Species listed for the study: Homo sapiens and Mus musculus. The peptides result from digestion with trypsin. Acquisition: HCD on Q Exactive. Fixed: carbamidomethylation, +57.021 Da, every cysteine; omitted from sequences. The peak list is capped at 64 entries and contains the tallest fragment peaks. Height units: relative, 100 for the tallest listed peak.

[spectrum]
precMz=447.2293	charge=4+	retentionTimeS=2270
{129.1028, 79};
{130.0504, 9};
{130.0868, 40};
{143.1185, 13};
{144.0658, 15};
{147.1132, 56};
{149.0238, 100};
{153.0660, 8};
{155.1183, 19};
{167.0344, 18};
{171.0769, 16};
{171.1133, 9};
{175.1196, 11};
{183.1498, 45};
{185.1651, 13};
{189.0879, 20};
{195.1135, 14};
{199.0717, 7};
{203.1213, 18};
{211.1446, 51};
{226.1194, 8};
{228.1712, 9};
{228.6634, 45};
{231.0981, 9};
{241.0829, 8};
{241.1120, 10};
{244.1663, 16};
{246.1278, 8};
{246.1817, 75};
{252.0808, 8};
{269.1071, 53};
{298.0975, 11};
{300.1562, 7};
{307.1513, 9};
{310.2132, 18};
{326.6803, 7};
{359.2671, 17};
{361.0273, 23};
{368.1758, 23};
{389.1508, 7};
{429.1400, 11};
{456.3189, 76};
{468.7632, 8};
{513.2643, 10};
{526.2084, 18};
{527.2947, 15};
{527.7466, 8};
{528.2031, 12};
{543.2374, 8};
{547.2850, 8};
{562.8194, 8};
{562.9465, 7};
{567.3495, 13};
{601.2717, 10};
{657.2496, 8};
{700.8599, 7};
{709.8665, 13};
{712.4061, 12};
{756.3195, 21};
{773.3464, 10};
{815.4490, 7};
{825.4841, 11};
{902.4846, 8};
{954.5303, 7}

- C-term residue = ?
  That is lysine (K).

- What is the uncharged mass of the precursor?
  Using (m/z − 1.00728) × 4, the mass is 1784.888 Da.

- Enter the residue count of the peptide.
  15 residues in total.

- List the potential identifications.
  VMHCLDKSTEEPIVK 99%

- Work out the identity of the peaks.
  147.11 = y1, 246.18 = y2, 359.27 = y3, 456.32 = y4, 228.66 = y4++, 815.45 = y7, 902.48 = y8, 709.87 = y12++, 562.95 = y14+++, 368.18 = b3, 528.20 = b4, 756.32 = b6, 601.27 = b10++, 129.10 = y1-H2O, 130.09 = y1-NH3, 228.17 = y2-H2O, 567.35 = y5-H2O, 700.86 = y12-H2O++, 527.75 = b9-H2O++, 203.12 = a2, 310.21 = internal-PIV, 389.15 = internal-CLD, 429.14 = internal-MHC, 526.21 = internal-HCLD

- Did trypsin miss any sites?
  1, after K7.

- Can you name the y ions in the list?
  y1, y2, y3, y4, y7, y8, y12 and y14.